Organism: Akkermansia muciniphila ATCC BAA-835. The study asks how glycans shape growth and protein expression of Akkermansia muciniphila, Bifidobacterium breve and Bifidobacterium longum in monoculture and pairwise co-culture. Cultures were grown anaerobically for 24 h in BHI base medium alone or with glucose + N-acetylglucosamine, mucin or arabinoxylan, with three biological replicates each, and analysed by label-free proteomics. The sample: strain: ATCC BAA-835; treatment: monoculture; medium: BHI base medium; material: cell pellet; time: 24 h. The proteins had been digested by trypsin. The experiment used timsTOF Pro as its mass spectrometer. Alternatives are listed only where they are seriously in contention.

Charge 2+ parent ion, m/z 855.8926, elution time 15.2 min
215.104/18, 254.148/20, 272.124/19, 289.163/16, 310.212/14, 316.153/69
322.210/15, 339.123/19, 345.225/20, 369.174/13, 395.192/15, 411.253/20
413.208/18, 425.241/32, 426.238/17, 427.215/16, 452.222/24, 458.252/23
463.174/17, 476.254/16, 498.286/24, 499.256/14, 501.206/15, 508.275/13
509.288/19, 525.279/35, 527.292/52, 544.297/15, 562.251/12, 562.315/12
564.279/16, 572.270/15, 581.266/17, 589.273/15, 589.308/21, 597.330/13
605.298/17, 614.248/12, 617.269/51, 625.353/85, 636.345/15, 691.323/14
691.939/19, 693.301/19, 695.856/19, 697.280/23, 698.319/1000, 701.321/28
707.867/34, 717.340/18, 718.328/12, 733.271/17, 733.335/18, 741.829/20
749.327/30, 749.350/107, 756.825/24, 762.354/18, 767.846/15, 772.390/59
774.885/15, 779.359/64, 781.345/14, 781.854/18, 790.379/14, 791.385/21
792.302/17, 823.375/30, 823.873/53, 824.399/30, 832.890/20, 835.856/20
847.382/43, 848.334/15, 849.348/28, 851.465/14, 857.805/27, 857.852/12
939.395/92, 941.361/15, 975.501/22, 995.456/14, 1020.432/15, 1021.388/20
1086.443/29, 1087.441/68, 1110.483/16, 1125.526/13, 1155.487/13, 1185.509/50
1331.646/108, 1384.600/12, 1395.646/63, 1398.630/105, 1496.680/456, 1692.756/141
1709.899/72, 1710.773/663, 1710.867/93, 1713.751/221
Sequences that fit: {"DVTPLVM(+15.99)C(+57.02)PTEYNR": "very high, 99%"}
Chemical formula: C72H115N19O25S2 | Precursor mass error: -2.7 ppm | Intensity explained: 57% | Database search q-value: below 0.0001 | Source protein: Hyalurononglucosaminidase (Amuc_0052, B2ULA9) | Neutral mass: 1709.771 Da | Order taken from the database: D1-V2, P9-T10, N13-R14
Ion assignments:
m/z 698.32: y11++
m/z 1710.77: prec+
m/z 1496.68: y12+
m/z 1331.65: y11-CH4SO+
m/z 939.40: y7+
m/z 625.35: b6+
m/z 316.15: b3+
m/z 779.36: y6+
m/z 1395.65: y11+
m/z 772.39: b7+
m/z 1185.51: y9+
m/z 847.38: prec-NH3++
m/z 1086.44: y8+
m/z 452.22: y3+
m/z 413.21: b4+
m/z 215.10: b2+
m/z 762.35: y6-NH3+
m/z 581.27: y4+
m/z 289.16: y2+
m/z 395.19: b4-H2O+
m/z 310.21: int(PLV)
m/z 508.28: b5-H2O+